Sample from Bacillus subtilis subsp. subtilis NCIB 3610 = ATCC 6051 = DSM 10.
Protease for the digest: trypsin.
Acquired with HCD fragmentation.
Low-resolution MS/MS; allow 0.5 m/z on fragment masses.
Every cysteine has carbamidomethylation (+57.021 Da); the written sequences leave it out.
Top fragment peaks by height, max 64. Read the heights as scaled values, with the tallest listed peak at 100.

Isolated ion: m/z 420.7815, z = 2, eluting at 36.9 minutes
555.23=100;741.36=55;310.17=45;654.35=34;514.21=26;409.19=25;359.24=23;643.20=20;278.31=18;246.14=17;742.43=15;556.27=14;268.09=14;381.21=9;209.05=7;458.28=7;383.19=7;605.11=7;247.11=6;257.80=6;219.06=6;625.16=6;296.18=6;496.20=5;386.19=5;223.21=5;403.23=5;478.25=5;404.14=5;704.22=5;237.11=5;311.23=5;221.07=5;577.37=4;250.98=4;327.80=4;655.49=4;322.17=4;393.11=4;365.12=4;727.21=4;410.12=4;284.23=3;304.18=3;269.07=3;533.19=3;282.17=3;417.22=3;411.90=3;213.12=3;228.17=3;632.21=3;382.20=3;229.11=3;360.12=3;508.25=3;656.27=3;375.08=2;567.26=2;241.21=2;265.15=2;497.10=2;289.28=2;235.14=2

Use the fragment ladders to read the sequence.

The precursor ion (m/z 420.7815, charge 2+) has a neutral mass of 839.548 Da.

In the y series, reading runs from the C-terminus and begins at water plus a proton (19.018):
y2 246.14: +227.12 = a gap that fits A + R, or K/Q + V, or L/I + N (order open)
y3 359.24: +113.10 = L/I
y4 458.28: +99.04 = V
y5 555.23: +96.95 = P
y6 654.35: +99.12 = V
y7 741.36: +87.01 = S
Remaining mass between the last y ion and MH+: 99.20 = V

These steps get as far as VSVPVL{227.12}, leaving the gaps open. Mass does not tell L from I, so L stands for either.

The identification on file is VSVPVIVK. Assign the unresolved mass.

VK accounts for the 227.12 gap (calc. 227.163).
Total: 839.548 Da calculated, 839.548 Da from the precursor.

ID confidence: 99%
Fragment annotation: {"y2-H2O": 228.17, "y2": 246.14, "b3-H2O": 268.09, "y5++": 278.31, "y3": 359.24, "y3 isotope": 360.12, "b4": 383.19, "y4": 458.28, "y5": 555.23, "y5 isotope": 556.27, "b6-H2O": 577.37, "y6": 654.35, "y6 isotope": 655.49, "y7": 741.36, "y7 isotope": 742.43}